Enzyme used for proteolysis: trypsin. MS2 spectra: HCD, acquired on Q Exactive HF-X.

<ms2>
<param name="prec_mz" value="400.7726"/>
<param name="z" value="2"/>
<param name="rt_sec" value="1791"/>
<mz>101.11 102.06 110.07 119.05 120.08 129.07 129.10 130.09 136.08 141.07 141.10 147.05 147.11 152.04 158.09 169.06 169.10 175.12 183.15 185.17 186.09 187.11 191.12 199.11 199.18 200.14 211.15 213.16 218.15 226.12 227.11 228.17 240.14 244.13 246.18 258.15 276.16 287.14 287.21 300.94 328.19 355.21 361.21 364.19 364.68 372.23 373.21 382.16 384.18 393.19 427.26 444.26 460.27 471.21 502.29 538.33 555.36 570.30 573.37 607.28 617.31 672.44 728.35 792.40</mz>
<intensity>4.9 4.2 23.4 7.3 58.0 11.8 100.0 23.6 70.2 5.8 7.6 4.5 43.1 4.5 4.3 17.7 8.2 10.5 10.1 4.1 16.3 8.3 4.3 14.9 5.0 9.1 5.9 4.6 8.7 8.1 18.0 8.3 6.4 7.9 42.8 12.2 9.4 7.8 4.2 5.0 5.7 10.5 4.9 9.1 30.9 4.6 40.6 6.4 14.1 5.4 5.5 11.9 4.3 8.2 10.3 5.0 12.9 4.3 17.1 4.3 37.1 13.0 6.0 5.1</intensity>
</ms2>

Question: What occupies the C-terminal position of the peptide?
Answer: It is lysine (K).

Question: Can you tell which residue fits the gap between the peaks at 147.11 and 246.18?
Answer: Observed difference: 99.07. Matching residue: valine (V). Residue mass: 99.07.

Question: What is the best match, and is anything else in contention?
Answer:
* KVIVDVK 99%

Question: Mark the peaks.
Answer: a1 = 101.11 | y1-H2O = 129.10 | y1-NH3 = 130.09 | y1 = 147.11 | b2-NH3 = 211.15 | b2 = 228.17 | y2 = 246.18 | int. IVD = 328.19 | y3 = 361.21 | int. VIVD = 427.26 | b5-NH3 = 538.33 | b5 = 555.36 | y5 = 573.37 | y6 = 672.44